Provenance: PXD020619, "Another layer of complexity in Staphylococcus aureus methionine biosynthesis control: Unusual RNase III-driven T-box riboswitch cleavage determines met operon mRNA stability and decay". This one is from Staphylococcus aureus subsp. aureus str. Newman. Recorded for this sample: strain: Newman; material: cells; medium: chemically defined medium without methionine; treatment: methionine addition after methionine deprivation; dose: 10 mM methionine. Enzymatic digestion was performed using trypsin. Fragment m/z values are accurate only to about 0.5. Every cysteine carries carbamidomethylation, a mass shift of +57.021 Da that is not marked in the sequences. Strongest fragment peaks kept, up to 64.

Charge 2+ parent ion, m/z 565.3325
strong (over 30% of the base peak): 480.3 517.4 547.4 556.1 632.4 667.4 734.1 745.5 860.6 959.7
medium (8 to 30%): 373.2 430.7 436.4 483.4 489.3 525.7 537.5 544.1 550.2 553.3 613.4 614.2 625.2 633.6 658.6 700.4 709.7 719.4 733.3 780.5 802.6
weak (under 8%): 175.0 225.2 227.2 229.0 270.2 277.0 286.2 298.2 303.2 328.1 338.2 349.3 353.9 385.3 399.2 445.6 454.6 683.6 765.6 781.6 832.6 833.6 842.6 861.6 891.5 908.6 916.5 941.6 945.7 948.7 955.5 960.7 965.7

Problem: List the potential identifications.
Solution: GIVDLDTLKR, high, 99%

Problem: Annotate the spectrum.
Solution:
y1: 175.0
y2: 303.2
y4: 517.4
y5: 632.4
y6: 745.5
y6^2: 373.2
y7: 860.6
y8: 959.7
b3: 270.2
b4: 385.3
b6: 613.4
b9: 955.5
y2-17: 286.2
y7-18: 842.6
y8-18: 941.6
y8^2 or b5-18: 480.3
p-18^2: 556.1
y5 iso1: 633.6
y7 iso1: 861.6
y8 iso1: 960.7

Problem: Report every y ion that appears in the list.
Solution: y1, y2, y4, y5, y6, y7 and y8.

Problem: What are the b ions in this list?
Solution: b3, b4, b6 and b9.

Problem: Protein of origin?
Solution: TelA-like protein SAV1406 (SAV1406, P60107), residues 318 to 327.

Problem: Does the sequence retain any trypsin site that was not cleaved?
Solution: n = 1; after K9.